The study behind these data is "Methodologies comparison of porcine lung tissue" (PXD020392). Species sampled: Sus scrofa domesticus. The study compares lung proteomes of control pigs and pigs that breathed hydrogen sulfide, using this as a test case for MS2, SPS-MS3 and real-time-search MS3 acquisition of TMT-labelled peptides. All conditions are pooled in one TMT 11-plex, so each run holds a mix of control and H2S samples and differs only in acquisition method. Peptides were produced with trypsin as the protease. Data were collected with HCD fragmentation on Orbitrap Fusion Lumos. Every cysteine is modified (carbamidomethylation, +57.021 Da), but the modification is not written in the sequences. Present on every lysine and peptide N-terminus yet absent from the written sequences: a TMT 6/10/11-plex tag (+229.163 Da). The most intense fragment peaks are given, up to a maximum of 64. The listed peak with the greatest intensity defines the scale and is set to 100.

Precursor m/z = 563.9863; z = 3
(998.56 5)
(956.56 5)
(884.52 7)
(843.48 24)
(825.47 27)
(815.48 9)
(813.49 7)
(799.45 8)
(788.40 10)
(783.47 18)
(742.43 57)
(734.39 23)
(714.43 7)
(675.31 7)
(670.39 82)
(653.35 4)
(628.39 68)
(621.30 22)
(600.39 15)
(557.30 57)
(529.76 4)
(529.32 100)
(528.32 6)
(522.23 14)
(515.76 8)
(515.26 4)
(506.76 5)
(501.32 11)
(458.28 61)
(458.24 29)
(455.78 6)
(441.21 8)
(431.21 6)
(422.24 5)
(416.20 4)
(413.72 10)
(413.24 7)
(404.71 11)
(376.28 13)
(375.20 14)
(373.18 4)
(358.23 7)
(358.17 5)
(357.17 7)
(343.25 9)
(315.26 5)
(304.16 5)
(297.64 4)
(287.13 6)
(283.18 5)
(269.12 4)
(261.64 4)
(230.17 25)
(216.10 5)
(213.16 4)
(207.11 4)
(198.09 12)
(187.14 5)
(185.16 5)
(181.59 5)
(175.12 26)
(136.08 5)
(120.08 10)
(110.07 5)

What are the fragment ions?
| m/z | ion |
|---|---|
| 175.12 | y1 |
| 304.16 | y2 |
| 375.20 | y3 |
| 522.23 | y4 |
| 621.30 | y5 |
| 734.39 | y6 |
| 343.25 | b1 |
| 458.28 | b2 |
| 529.32 | b3 |
| 628.39 | b4 |
| 742.43 | b5 |
| 843.48 | b6 |
| 956.56 | b7 |
| 287.13 | y2-NH3 |
| 358.17 | y3-NH3 |
| 458.24 | y4-CH4SO |
| 557.30 | y5-CH4SO |
| 670.39 | y6-CH4SO |
| 783.47 | y7-CH4SO |
| 884.52 | y8-CH4SO |
| 998.56 | y9-CH4SO |
| 825.47 | b6-H2O |
| 315.26 | a1 |
| 501.32 | a3 |
| 600.39 | a4 |
| 714.43 | a5 |
| 815.48 | a6 |
| 185.16 | internal-LV-CO |
| 198.09 | internal-NT-H2O |
| 213.16 | internal-LV |
| 216.10 | internal-NT |
| 230.17 | tag ion |

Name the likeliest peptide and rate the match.
LDAVNTLLVM[Oxidation]AER
Conf.: 99%